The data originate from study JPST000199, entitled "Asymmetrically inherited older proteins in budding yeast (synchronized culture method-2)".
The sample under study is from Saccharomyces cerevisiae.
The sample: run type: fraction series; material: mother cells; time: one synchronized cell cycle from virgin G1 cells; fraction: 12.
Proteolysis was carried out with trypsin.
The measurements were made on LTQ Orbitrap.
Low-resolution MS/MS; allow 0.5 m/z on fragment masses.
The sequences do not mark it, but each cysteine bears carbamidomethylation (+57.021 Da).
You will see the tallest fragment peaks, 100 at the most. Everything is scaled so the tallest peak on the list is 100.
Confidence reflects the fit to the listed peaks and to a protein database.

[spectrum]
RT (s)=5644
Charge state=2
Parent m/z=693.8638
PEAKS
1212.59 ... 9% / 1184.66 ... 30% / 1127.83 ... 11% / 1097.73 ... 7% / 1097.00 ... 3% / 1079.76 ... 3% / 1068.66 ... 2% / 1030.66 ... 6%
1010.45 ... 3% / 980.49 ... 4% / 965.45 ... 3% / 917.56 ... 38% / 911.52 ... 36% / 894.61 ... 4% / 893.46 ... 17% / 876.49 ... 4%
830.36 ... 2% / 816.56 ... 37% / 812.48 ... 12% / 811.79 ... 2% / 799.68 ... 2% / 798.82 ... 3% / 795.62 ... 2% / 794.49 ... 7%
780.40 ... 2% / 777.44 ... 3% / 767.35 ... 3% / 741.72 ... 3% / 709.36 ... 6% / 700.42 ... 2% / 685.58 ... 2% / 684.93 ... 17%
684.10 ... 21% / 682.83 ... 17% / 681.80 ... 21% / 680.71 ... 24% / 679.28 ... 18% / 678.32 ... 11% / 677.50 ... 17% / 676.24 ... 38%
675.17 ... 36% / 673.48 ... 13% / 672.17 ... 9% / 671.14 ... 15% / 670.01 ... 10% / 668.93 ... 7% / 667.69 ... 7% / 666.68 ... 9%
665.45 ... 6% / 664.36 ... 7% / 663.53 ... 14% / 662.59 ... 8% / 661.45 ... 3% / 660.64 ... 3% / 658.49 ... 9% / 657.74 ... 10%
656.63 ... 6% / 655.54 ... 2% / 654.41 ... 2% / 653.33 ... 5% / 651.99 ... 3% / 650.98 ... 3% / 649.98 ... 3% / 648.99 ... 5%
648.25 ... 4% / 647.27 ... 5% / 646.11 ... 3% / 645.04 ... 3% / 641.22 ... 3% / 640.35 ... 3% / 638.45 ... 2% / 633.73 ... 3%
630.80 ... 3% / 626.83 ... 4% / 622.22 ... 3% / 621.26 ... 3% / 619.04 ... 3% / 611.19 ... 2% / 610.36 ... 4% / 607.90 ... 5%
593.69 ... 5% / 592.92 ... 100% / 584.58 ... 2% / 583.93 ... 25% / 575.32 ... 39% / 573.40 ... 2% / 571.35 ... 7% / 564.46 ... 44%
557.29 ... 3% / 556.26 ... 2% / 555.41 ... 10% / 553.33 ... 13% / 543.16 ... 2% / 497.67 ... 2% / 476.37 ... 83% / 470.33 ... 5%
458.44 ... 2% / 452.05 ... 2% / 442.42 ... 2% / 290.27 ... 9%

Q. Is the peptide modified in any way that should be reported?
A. None.

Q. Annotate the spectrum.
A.
- y2, 290.27
- y3, 476.37
- y4, 575.32
- y6, 816.56
- y7, 917.56
- y8, 1030.66
- y9, 1127.83
- y9++, 564.46
- y10, 1184.66
- y10++, 592.92
- y11++, 658.49
- b5, 470.33
- b6, 571.35
- b8, 812.48
- b9, 911.52
- b10, 1097.73
- b11, 1212.59
- y9-H2O++, 555.41
- y10-H2O++, 583.93
- b6-H2O, 553.33
- b8-H2O, 794.49
- b9-H2O, 893.46
- b8-H2O M+1, 795.62

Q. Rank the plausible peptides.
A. {"AMGPLTQLVWDR": "99%"}

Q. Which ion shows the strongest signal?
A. At m/z 592.92: y10++, corresponding to the last 10 residues (GPLTQLVWDR), charge 2+.

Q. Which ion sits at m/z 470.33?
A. The m/z 470.33 peak is b5, meaning the first 5 residues (AMGPL), charge 1+.

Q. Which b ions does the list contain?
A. b5, b6, b8, b9, b10 and b11.